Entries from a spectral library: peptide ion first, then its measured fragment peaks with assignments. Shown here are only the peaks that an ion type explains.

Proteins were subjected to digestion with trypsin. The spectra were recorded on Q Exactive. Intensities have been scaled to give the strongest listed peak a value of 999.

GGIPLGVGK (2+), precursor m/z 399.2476
183.149 = 147 IP-CO internal
204.134 = 317 y2
211.143 = 82 IP internal
228.134 = 70 b3
268.164 = 312 GIP internal
285.685 = 333 y6²⁺
325.190 = 75 b4
360.222 = 532 y4
367.234 = 78 PLGV internal
473.306 = 238 y5
570.358 = 999 y6
Confidence in the match: near certain